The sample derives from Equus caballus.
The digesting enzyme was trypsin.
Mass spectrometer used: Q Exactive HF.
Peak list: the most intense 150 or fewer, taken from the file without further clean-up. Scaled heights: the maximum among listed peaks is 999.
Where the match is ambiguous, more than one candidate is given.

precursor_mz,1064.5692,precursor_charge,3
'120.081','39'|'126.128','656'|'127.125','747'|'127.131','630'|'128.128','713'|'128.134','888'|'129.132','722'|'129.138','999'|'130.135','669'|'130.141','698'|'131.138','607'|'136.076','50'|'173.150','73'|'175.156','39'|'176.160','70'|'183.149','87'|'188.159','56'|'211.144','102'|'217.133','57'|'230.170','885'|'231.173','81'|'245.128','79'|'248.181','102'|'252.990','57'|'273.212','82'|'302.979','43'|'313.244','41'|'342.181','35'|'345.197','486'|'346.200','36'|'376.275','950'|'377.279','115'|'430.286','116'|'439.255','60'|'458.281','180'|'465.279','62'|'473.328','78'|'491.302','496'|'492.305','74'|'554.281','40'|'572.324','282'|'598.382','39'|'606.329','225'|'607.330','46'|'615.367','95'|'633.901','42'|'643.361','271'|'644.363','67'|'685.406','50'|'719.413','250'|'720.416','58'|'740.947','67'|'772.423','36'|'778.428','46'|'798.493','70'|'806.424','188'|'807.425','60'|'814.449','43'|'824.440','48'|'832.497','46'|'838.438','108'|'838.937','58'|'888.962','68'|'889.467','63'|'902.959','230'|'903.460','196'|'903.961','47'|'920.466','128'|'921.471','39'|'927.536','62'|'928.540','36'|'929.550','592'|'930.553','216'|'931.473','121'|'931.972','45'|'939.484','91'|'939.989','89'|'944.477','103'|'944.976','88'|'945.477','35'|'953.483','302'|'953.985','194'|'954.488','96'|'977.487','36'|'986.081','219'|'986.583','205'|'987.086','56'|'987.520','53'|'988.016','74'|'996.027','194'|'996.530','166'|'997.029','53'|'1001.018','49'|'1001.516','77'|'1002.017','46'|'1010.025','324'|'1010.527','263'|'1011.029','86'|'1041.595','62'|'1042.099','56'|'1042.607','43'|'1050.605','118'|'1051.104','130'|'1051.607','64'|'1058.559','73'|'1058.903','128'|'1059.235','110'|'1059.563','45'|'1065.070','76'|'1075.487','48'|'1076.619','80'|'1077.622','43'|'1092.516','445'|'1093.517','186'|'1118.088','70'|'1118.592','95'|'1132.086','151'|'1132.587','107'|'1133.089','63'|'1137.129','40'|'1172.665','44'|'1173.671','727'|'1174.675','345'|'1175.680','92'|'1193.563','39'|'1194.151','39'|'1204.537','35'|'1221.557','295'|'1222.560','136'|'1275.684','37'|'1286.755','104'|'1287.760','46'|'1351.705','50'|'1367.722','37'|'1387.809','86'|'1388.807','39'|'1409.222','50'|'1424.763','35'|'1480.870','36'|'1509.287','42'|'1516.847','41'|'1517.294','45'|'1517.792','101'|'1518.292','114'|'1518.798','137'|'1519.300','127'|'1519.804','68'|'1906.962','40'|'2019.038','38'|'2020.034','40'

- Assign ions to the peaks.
  120.081 F immonium | 126.128 reporter | 127.125 reporter | 127.131 reporter | 128.128 reporter | 128.134 reporter | 129.132 reporter | 129.138 reporter | 130.135 reporter | 130.141 reporter | 131.138 reporter | 136.076 Y immonium | 183.149 LP-CO internal | 211.144 LP internal | 217.133 PF-CO internal | 230.170 tag ion | 231.173 tag ion isotope | 245.128 PF internal | 342.181 PFP internal | 345.197 b1 | 346.200 b1 isotope | 376.275 y1 | 377.279 y1 isotope | 430.286 a2 | 439.255 PIID internal | 458.281 b2 | 465.279 y6++ | 491.302 y2 | 492.305 y2 isotope | 554.281 PIIDD internal | 572.324 b3 | 606.329 y3 | 607.330 y3 isotope | 615.367 a4 | 643.361 b4 | 644.363 b4 isotope | 685.406 y10-H2O++ | 719.413 y4 | 720.416 y4 isotope | 778.428 a5 | 798.493 PK(tmt)ETL internal | 806.424 b5 | 807.425 b5 isotope | 832.497 y5 | 838.438 b11++ | 838.937 b11++ isotope | 902.959 b12++ | 903.460 b12++ isotope | 903.961 b12++ 2nd isotope | 920.466 b6 | 921.471 b6 isotope | 929.550 y6 | 930.553 y6 isotope | 944.477 b13-H2O++ | 944.976 b13-H2O++ isotope | 945.477 b13-H2O++ 2nd isotope | 953.483 b13++ | 953.985 b13++ isotope | 954.488 b13++ 2nd isotope | 977.487 b7 | 986.081 y13++ | 986.583 y13++ isotope | 987.086 y13++ 2nd isotope | 1001.018 b14-H2O++ | 1001.516 b14-NH3++ | 1002.017 b14-NH3++ isotope | 1010.025 b14++ | 1010.527 b14++ isotope | 1011.029 b14++ 2nd isotope | 1041.595 y14-H2O++ | 1042.099 y14-H2O++ isotope | 1042.607 y14-H2O++ 2nd isotope | 1050.605 y14++ | 1051.104 y14++ isotope | 1051.607 y14++ 2nd isotope | 1058.559 b15++ | 1075.487 b8-NH3 | 1076.619 y7 | 1077.622 y7 isotope | 1092.516 b8 | 1093.517 b8 isotope | 1132.086 b16++ | 1132.587 b16++ isotope | 1133.089 b16++ 2nd isotope | 1173.671 y8 | 1174.675 y8 isotope | 1175.680 y8 2nd isotope | 1193.563 a9 | 1204.537 b9-NH3 | 1221.557 b9 | 1222.560 b9 isotope | 1286.755 y9 | 1287.760 y9 isotope | 1367.722 y20++ | 1387.809 y10 | 1388.807 y10 isotope | 1516.847 y11 | 2019.038 b14 | 2020.034 b14 isotope

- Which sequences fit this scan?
  (tmt)-DINAYNGDEPK(tmt)ETLPFPIIDDK(tmt)
Certainty: secure
Lower-ranked matches: none in contention